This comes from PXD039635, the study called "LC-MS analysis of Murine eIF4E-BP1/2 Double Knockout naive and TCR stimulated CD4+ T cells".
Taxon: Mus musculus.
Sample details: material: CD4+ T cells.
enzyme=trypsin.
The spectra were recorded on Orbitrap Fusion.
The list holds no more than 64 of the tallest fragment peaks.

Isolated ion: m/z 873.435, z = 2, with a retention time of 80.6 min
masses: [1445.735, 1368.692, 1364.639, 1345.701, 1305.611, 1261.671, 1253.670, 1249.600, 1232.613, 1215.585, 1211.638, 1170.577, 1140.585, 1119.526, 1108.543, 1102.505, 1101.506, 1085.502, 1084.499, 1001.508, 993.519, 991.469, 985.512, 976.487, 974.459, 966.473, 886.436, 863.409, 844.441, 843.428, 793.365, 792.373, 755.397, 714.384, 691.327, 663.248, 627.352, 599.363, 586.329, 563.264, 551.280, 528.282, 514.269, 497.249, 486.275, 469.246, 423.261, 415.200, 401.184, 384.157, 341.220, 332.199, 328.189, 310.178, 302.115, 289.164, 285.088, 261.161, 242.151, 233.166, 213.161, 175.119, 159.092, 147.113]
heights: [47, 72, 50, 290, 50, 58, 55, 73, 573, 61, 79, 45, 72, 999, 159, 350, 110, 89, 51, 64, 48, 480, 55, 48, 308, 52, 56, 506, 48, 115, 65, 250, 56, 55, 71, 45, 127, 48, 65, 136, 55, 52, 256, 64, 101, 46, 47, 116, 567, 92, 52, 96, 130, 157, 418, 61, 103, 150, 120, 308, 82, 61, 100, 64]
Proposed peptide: WDVLIQQATQC[+58.0055]LNR
Certainty: 99%
Cleavages seen: 11 of 13
Protein match: Heterogeneous nuclear ribonucleoprotein U-like protein 1 (Hnrnpul1, Q8VDM6)
Residues: 478-491
Species: Mus musculus
Measured neutral mass: 1744.855 Da
Order not shown by the fragments: W1-D2, C11-L12
Annotated peaks:
imm W	159.09
y1	175.12
internal VL	213.16
internal IQ	242.15
y2	289.16
b2	302.12
internal DVL	328.19
b3	401.18
a4	486.28
b4	514.27
y4	563.26
a5	599.36
b5	627.35
y5	691.33
y6	792.37
y7	863.41
y8	991.47
y9-H2O	1101.51
y9-NH3	1102.51
y9	1119.53
y10-NH3	1215.59
y10	1232.61
y11	1345.70